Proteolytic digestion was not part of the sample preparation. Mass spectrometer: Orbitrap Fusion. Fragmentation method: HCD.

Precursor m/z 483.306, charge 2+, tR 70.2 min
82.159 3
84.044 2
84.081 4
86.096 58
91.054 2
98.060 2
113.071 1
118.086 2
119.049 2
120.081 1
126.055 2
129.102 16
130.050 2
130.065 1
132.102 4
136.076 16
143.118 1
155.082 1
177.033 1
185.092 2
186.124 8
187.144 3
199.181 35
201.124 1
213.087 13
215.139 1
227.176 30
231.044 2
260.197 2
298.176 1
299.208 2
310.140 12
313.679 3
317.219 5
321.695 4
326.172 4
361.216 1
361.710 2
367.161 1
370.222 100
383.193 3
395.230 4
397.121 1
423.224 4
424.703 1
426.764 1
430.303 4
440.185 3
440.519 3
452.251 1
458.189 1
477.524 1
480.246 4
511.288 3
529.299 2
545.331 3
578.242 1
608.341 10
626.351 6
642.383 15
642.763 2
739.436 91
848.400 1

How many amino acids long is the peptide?
Number of residues: 9.

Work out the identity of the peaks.
132.102: y_1; 260.197: y_2; 317.219: y_3; 430.303: y_4; 545.331: y_5; 642.383: y_6; 321.695: y_6++; 739.436: y_7; 370.222: y_7++; 426.764: y_8++; 227.176: b_2; 299.208: y_3-H2O; 361.216: y_7-H2O++; 361.710: y_7-NH3++; 199.181: a_2; 185.092: int. PD-CO; 186.124: int. GK; 213.087: int. PD; 310.140: int. PPD; 326.172: int. PDI; 383.193: int. PDIG; 423.224: int. LPPD; 480.246: int. PPDIG; 511.288: int. PDIGK; 608.341: int. PPDIGK; 84.081: Imm-K-NH3; 86.096: Imm-L/I

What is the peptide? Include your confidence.
ILPPDIGKL
Certainty: 99%

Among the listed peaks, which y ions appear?
y1, y2, y3, y4, y5, y6, y7 and y8.

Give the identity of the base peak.
That's y_7++ at m/z 370.222, in other words the last 7 residues (PPDIGKL), charge 2+.